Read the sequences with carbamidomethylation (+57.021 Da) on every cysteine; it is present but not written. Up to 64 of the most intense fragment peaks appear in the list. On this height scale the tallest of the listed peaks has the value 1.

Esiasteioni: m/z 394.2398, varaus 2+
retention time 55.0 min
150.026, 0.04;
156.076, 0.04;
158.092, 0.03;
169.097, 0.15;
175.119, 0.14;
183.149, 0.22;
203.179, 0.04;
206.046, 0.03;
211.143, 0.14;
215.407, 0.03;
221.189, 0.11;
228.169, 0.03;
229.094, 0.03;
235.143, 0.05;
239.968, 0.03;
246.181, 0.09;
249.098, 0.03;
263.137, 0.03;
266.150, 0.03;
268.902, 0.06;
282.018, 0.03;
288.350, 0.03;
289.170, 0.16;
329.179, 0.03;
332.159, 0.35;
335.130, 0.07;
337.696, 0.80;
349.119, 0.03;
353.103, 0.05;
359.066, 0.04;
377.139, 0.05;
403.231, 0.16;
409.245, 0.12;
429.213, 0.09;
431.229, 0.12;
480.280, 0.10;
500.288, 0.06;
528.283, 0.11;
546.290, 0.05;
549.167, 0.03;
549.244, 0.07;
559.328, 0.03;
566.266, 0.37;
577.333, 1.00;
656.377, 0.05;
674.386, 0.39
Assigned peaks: 169.10 [internal PA], 183.15 [a_2], 211.14 [b_2], 228.17 [y_2-H2O], 235.14 [internal YV-CO], 246.18 [y_2], 263.14 [internal YV], 266.15 [internal PPA], 289.17 [y_5++], 329.18 [y_6-NH3++], 332.16 [internal PAY], 337.70 [y_6++], 409.25 [y_3], 429.21 [internal PPAY], 431.23 [internal PAYV], 480.28 [y_4], 528.28 [internal PPAYV], 577.33 [y_5], 674.39 [y_6]
Peptide: IPPAYVK - very strong, 99%
Formula: C39H62N8O9 | Monoisotopic mass: 786.4640 Da | Precursor error: +1.4 ppm | Matched intensity: 70% | Bond coverage: 5 of 6 | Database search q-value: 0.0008 | Stretches of unproven order: V6-K7

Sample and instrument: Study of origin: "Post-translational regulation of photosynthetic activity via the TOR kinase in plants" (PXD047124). The sample derives from Nicotiana benthamiana. The sample: material: leaf; treatment: biotin labelling; time: 2 h; extract: streptavidin enrichment of biotinylated proteins. The proteins were cleaved with trypsin. Run on Q Exactive, fragmented with HCD.